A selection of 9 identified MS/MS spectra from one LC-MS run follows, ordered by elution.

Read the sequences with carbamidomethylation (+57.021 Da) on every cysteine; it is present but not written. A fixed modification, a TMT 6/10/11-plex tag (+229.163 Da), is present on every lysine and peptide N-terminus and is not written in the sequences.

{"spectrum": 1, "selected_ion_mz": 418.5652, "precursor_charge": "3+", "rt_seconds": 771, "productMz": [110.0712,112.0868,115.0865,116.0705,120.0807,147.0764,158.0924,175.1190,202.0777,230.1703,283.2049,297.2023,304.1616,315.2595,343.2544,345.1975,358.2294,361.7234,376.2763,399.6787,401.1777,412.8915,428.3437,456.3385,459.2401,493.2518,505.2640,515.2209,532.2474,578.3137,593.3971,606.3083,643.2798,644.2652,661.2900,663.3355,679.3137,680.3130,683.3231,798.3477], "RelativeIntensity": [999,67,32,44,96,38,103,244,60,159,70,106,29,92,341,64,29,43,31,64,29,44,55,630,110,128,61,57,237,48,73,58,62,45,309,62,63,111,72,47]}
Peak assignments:
| m/z | ion |
|---|---|
| 175.1190 | y1 |
| 304.1616 | y2 |
| 532.2474 | y4 |
| 661.2900 | y5 |
| 798.3477 | y6 |
| 399.6787 | y6^2 |
| 343.2544 | b1 |
| 456.3385 | b2 |
| 593.3971 | b3 |
| 297.2023 | b3^2 |
| 361.7234 | b4^2 |
| 158.0924 | y1-NH3 |
| 401.1777 | y3-NH3 |
| 515.2209 | y4-NH3 |
| 643.2798 | y5-H2O |
| 644.2652 | y5-NH3 |
| 315.2595 | a1 |
| 428.3437 | a2 |
| 412.8915 | precursor-NH3^3 |
| 110.0712 | immonium H |
| 112.0868 | immonium R-NH3 |
| 230.1703 | cleaved tag |
Top candidate: ILHENNER
Certainty: firm
Close rivals: none
Matched intensity: 77%

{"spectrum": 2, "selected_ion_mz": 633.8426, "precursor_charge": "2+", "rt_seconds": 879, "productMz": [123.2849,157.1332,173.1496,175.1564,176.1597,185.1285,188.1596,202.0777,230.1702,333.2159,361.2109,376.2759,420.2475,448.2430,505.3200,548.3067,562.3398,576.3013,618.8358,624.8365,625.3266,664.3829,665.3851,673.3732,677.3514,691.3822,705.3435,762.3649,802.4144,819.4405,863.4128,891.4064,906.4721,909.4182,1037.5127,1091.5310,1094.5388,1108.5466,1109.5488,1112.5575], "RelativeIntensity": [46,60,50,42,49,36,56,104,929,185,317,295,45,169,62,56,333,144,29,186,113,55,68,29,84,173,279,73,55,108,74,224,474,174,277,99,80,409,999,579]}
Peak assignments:
| m/z | ion |
|---|---|
| 376.2759 | y1 |
| 505.3200 | y2 |
| 562.3398 | y3 |
| 691.3822 | y4 |
| 819.4405 | y5 |
| 906.4721 | y6 |
| 361.2109 | b1 |
| 448.2430 | b2 |
| 576.3013 | b3 |
| 705.3435 | b4 |
| 762.3649 | b5 |
| 891.4064 | b6 |
| 673.3732 | y4-H2O |
| 802.4144 | y5-NH3 |
| 333.2159 | a1 |
| 420.2475 | a2 |
| 548.3067 | a3 |
| 677.3514 | a4 |
| 863.4128 | a6 |
| 624.8365 | precursor-H2O^2 |
| 625.3266 | precursor-NH3^2 |
| 230.1702 | cleaved tag |
Top candidate: MSQEGEK
Certainty: firm
Close rivals: none
Matched intensity: 58%

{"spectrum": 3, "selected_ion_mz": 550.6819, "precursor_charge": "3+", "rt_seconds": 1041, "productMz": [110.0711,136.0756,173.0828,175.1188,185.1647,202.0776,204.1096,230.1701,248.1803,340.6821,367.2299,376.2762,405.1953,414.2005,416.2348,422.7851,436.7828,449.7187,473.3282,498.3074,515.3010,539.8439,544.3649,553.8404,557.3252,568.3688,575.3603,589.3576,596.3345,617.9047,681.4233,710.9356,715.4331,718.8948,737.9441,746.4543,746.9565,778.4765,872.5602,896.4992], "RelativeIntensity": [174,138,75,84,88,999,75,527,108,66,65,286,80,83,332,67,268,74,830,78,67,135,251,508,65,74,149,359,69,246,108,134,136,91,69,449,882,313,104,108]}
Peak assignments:
| m/z | ion |
|---|---|
| 376.2762 | y1 |
| 473.3282 | y2 |
| 544.3649 | y3 |
| 681.4233 | y4 |
| 778.4765 | y5 |
| 568.3688 | y6^2 |
| 617.9047 | y7^2 |
| 416.2348 | b2 |
| 515.3010 | b3 |
| 872.5602 | b4 |
| 436.7828 | b4^2 |
| 553.8404 | b6^2 |
| 589.3576 | b7^2 |
| 110.0711 | immonium H |
| 230.1701 | cleaved tag |
Top candidate: ADVKPHAPK
Certainty: firm
Close rivals: none
Matched intensity: 50%

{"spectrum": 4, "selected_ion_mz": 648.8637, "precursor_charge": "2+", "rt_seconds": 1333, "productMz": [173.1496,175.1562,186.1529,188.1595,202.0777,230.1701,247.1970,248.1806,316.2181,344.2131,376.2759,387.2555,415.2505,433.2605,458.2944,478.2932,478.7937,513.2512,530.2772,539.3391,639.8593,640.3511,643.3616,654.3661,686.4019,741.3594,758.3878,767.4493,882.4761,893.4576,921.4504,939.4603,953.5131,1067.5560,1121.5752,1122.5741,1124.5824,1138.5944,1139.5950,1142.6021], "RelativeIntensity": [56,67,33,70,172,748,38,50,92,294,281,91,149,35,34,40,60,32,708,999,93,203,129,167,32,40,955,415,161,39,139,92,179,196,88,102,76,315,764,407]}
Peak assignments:
| m/z | ion |
|---|---|
| 376.2759 | y1 |
| 539.3391 | y2 |
| 654.3661 | y3 |
| 767.4493 | y4 |
| 882.4761 | y5 |
| 953.5131 | y6 |
| 344.2131 | b1 |
| 415.2505 | b2 |
| 530.2772 | b3 |
| 643.3616 | b4 |
| 758.3878 | b5 |
| 921.4504 | b6 |
| 513.2512 | b3-NH3 |
| 741.3594 | b5-NH3 |
| 316.2181 | a1 |
| 387.2555 | a2 |
| 893.4576 | a6 |
| 639.8593 | precursor-H2O^2 |
| 640.3511 | precursor-NH3^2 |
| 230.1701 | cleaved tag |
Top candidate: NADLDYK
Certainty: firm
Close rivals: none
Matched intensity: 68%

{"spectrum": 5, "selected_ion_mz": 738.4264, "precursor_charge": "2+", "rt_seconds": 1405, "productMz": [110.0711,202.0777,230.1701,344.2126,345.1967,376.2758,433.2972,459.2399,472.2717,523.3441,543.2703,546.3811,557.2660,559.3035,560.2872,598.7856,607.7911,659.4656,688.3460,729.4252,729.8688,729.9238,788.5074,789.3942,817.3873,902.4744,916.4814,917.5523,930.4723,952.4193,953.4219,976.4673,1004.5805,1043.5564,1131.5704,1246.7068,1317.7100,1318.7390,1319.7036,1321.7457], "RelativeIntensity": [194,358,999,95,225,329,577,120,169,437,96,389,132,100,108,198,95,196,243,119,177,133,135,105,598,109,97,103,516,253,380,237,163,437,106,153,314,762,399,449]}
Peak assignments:
| m/z | ion |
|---|---|
| 376.2758 | y1 |
| 433.2972 | y2 |
| 546.3811 | y3 |
| 659.4656 | y4 |
| 788.5074 | y5 |
| 917.5523 | y6 |
| 1004.5805 | y7 |
| 344.2126 | b2 |
| 472.2717 | b3 |
| 559.3035 | b4 |
| 688.3460 | b5 |
| 817.3873 | b6 |
| 930.4723 | b7 |
| 1043.5564 | b8 |
| 789.3942 | a6 |
| 902.4744 | a7 |
| 729.4252 | precursor-H2O^2 |
| 230.1701 | cleaved tag |
| 729.9238 | precursor-H2O^2 isotope |
Top candidate: GGQSEEIIGK
Certainty: firm
Close rivals: none
Matched intensity: 51%

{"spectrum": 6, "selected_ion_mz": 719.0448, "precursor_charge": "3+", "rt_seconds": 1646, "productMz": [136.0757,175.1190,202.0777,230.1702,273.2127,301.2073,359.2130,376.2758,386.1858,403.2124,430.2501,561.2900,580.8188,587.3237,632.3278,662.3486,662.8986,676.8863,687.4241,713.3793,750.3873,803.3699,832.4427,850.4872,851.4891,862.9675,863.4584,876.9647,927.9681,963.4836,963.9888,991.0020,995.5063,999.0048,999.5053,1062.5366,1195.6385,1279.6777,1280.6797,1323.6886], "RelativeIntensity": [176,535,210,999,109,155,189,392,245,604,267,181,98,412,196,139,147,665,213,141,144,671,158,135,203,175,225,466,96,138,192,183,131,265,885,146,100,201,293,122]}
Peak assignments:
| m/z | ion |
|---|---|
| 175.1190 | y1 |
| 403.2124 | y3 |
| 803.3699 | y7 |
| 580.8188 | y8^2 |
| 1323.6886 | y9 |
| 662.3486 | y9^2 |
| 927.9681 | y14^2 |
| 301.2073 | b1 |
| 430.2501 | b2 |
| 561.2900 | b3 |
| 632.3278 | b4 |
| 832.4427 | b6 |
| 995.5063 | b7 |
| 676.8863 | b8^2 |
| 876.9647 | b12^2 |
| 386.1858 | y3-NH3 |
| 273.2127 | a1 |
| 713.3793 | precursor-NH3^3 |
| 136.0757 | immonium Y |
| 230.1702 | cleaved tag |
Top candidate: AEMASIYKPSSEPMR
Certainty: firm
Close rivals: none
Matched intensity: 56%

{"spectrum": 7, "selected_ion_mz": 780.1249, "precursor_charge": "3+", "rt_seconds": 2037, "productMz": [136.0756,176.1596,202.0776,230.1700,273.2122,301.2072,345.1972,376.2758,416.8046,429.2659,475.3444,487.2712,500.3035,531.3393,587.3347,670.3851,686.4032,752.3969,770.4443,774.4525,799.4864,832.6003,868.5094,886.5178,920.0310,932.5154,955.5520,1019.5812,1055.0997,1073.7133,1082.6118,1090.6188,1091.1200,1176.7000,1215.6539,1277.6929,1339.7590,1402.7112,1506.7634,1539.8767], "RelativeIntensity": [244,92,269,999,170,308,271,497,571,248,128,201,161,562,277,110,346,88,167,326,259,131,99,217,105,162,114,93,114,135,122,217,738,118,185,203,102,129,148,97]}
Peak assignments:
| m/z | ion |
|---|---|
| 376.2758 | y1 |
| 475.3444 | y2 |
| 832.6003 | y3 |
| 416.8046 | y3^2 |
| 531.3393 | y5^2 |
| 1176.7000 | y6 |
| 1339.7590 | y7 |
| 670.3851 | y7^2 |
| 1539.8767 | y9 |
| 770.4443 | y9^2 |
| 920.0310 | y12^2 |
| 955.5520 | y13^2 |
| 1019.5812 | y14^2 |
| 301.2072 | b1 |
| 429.2659 | b2 |
| 500.3035 | b3 |
| 587.3347 | b4 |
| 686.4032 | b5 |
| 799.4864 | b6 |
| 886.5178 | b7 |
| 1277.6929 | b10 |
| 1506.7634 | b12 |
| 932.5154 | b13^2 |
| 868.5094 | b7-H2O |
| 273.2122 | a1 |
| 774.4525 | precursor-NH3^3 |
| 136.0756 | immonium Y |
| 230.1700 | cleaved tag |
Top candidate: AQASVLSLYDNDKVK
Certainty: firm
Close rivals: none
Matched intensity: 73%

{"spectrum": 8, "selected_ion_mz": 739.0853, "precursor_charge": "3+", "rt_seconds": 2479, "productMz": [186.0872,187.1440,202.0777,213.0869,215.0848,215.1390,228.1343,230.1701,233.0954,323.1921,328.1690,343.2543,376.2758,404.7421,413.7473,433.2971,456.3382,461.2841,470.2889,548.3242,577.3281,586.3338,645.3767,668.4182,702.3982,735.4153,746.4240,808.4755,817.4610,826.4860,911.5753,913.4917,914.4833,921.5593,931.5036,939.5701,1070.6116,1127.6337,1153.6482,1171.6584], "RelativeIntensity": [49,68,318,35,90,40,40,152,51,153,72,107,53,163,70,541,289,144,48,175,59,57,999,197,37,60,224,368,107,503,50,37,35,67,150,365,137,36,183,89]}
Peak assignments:
| m/z | ion |
|---|---|
| 376.2758 | y1 |
| 433.2971 | y2 |
| 548.3242 | y3 |
| 645.3767 | y4 |
| 323.1921 | y4^2 |
| 746.4240 | y5 |
| 817.4610 | y6 |
| 931.5036 | y7 |
| 343.2543 | b1 |
| 456.3382 | b2 |
| 668.4182 | b4 |
| 826.4860 | b6 |
| 939.5701 | b7 |
| 1070.6116 | b8 |
| 1171.6584 | b9 |
| 913.4917 | y7-H2O |
| 914.4833 | y7-NH3 |
| 1127.6337 | y9-H2O |
| 808.4755 | b6-H2O |
| 921.5593 | b7-H2O |
| 1153.6482 | b9-H2O |
| 911.5753 | a7 |
| 186.0872 | int(NA) |
| 187.1440 | int(TI-CO) |
| 213.0869 | int(PD) |
| 215.0848 | int(MT-H2O) |
| 215.1390 | int(TI) |
| 228.1343 | int(IN) |
| 233.0954 | int(MT) |
| 230.1701 | cleaved tag |
Top candidate: LLPDASLMTINATPDGK
Certainty: firm
Close rivals: none
Matched intensity: 84%

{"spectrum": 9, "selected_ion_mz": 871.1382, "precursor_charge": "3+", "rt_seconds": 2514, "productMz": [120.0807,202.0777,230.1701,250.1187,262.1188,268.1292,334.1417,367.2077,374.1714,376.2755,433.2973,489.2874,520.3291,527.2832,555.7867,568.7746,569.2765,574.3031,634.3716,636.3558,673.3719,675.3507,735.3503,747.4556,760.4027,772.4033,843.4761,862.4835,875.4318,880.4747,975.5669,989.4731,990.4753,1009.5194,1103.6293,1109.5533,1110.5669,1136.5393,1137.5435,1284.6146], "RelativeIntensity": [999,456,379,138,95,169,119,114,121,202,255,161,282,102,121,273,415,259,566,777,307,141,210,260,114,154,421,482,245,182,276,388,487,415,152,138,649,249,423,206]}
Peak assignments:
| m/z | ion |
|---|---|
| 376.2755 | y1 |
| 433.2973 | y2 |
| 520.3291 | y3 |
| 634.3716 | y4 |
| 747.4556 | y5 |
| 862.4835 | y6 |
| 975.5669 | y7 |
| 1103.6293 | y8 |
| 489.2874 | b3 |
| 636.3558 | b4 |
| 880.4747 | b6 |
| 1009.5194 | b7 |
| 1110.5669 | b8 |
| 374.1714 | int(PFE) |
| 527.2832 | int(PTSLQ) |
| 120.0807 | immonium F |
| 230.1701 | cleaved tag |
Top candidate: ASTFPFETPTSLQLDINSGK
Certainty: firm
Close rivals: none
Matched intensity: 53%

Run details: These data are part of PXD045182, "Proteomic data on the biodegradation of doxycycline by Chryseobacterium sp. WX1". The sample originates from Chryseobacterium sp. P567. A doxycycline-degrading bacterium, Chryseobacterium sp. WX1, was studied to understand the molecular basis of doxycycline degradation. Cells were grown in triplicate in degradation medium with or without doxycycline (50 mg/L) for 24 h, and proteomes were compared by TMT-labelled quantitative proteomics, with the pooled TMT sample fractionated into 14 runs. Sample details: strain: WX1; material: cells; time: 24 h; medium: doxycycline degradation medium. Protease used: trypsin. Fragmentation: HCD; instrument: Orbitrap Exploris 480.